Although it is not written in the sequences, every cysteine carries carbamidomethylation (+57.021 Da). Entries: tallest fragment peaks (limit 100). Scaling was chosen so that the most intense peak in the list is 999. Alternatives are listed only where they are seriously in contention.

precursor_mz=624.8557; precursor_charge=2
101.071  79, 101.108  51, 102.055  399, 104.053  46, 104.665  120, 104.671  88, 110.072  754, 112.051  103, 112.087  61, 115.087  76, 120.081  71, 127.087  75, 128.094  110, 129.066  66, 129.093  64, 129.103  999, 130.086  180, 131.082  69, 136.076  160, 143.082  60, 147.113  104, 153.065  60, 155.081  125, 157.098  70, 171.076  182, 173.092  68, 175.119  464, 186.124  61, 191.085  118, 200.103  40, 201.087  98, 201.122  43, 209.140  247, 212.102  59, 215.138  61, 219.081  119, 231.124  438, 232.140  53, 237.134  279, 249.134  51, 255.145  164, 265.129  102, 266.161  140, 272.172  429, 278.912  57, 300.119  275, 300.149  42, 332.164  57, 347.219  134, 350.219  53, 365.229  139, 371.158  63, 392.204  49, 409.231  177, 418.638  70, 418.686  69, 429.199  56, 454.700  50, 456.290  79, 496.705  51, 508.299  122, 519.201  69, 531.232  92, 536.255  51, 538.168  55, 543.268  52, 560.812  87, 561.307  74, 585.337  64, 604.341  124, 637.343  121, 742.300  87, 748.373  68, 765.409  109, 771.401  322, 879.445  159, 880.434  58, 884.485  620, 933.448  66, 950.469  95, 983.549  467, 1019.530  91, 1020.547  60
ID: KHVLGEEIAPR [very high]
PTMs: none; Molecular formula: C55H93N17O16; Monoisotopic mass: 1247.6986 Da; Precursor mass error: -1.4 ppm; Share of listed intensity explained: 39%; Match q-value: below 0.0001; Protein match: ATP-grasp domain-containing protein (BB0126, A0A0H3LHL9); Protein positions: 321-331; Species: Bordetella bronchiseptica; Measured neutral mass: 1247.697 Da; Order not fixed by the main ion series: G5-E6, I8-A9
Peak labels: 175.12 y1+, 272.17 y2+, 456.29 y4+, 585.34 y5+, 771.40 y7+, 884.49 y8+, 983.55 y9+, 560.81 y10++, 266.16 b2+, 365.23 b3+, 255.15 y2-NH3+, 249.13 b2-NH3+, 347.22 b3-H2O+, 101.11 a1+, 350.22 HVL internal, 429.20 LGEE internal, 102.06 E immonium, 110.07 H immonium, 112.09 R-NH3 immonium

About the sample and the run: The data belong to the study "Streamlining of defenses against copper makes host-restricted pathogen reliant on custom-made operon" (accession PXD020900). Source species: Bordetella bronchiseptica. Protease used: trypsin. Source instrument: Q Exactive.